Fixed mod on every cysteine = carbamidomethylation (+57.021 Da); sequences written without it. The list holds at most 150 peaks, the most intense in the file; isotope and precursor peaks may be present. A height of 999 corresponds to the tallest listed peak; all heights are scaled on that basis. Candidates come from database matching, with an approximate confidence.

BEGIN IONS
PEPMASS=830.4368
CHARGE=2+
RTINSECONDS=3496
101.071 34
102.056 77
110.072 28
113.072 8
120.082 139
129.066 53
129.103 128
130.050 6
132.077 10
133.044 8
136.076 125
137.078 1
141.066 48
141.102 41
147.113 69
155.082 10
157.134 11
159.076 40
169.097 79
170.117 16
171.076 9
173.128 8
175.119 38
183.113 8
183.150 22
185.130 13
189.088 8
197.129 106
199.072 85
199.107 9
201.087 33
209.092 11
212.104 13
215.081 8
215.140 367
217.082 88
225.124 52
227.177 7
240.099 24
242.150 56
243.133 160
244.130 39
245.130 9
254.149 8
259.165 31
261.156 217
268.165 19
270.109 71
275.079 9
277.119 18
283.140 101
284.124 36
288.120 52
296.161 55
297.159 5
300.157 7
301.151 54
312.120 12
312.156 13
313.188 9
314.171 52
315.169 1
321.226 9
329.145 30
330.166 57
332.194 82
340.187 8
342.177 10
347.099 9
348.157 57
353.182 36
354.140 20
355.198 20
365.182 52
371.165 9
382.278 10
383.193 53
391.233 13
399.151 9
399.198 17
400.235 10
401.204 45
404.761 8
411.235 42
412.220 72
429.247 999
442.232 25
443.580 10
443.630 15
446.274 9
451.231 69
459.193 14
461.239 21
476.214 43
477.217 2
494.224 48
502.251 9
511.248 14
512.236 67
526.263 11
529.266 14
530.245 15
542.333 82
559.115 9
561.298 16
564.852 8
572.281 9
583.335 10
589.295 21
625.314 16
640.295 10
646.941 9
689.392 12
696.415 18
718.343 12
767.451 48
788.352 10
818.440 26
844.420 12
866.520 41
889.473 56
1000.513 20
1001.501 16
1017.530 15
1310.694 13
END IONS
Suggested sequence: EIASELQAEFIPANK
Assignment confidence: confident, 99%
Calculated mass: 1658.8516 Da; Backbone bonds with an ion: 13 of 14; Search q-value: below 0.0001; Observed mass: 1658.859 Da; Order not shown by the fragments: E1-I2
What each peak is:
mz,ion
147.113,y1
261.156,y2
332.194,y3
429.247,y4
542.333,y5
689.392,y6
818.440,y7
889.473,y8
1017.530,y9
243.133,b2
314.171,b3
401.204,b4
530.245,b5
129.103,y1-H2O
244.130,y2-NH3
315.169,y3-NH3
411.235,y4-H2O
412.220,y4-NH3
1000.513,y9-NH3
225.124,b2-H2O
296.161,b3-H2O
383.193,b4-H2O
512.236,b5-H2O
625.314,b6-H2O
102.056,a1
215.140,a2
502.251,a5
141.066,int AS-H2O
141.102,int PA-CO
157.134,int IA-CO
159.076,int AS
169.097,int PA
185.130,int IA
189.088,int SE-CO
199.072,int SE-H2O
201.087,int AE
217.082,int SE
242.150,int LQ
270.109,int ASE-H2O
277.119,int EF
283.140,int PAN
288.120,int ASE
312.156,int SEL-H2O
313.188,int LQA
329.145,int QAE
330.166,int SEL
348.157,int AEF
442.232,int ELQA
461.239,int AEFI
476.214,int QAEF
101.071,imm. Q
120.082,imm. F
477.217,int QAEF M+1

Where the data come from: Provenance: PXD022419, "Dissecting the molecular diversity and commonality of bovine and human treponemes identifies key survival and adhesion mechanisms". Experimental condition: material: cell pellet. The protein sample was treated with trypsin for digestion. Data acquired on Q Exactive.